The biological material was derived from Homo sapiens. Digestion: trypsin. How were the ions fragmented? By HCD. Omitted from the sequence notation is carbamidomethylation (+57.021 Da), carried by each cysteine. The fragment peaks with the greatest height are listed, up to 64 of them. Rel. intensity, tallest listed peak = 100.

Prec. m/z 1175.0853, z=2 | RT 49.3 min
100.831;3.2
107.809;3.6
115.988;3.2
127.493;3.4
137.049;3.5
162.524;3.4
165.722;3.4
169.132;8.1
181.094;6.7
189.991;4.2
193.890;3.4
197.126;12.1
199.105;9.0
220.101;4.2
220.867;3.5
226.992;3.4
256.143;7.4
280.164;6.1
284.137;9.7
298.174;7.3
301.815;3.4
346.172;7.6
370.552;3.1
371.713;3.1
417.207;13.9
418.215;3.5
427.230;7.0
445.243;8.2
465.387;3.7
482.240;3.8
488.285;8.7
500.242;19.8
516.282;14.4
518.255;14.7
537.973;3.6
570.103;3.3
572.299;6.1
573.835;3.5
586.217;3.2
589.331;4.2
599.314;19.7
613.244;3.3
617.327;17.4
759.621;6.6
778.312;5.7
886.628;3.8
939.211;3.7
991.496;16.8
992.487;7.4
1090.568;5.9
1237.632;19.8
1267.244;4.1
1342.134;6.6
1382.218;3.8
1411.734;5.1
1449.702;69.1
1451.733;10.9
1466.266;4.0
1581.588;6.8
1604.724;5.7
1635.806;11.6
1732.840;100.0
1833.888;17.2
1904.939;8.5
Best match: VPTFATPWPDFVPRAGGENYK
Certainty: 0.99
Mods: none
Error: -1.2 ppm
Bond coverage: 10 of 20
Source protein: Thyroglobulin (TG, P01266)
Protein's organism: Homo sapiens
Precursor neutral mass: 2348.156 Da
Annotation:
991.50: y9
1090.57: y10
1237.63: y11
1449.70: y13
1635.81: y14
1732.84: y15
1833.89: y16
1904.94: y17
197.13: b2
298.17: b3
445.24: b4
516.28: b5
617.33: b6
280.16: b3-H2O
427.23: b4-H2O
599.31: b6-H2O
169.13: a2
488.29: a5
589.33: a6
199.11: PT internal
256.14: PW-CO internal
284.14: PW internal
346.17: PTF internal
482.24: TPWP internal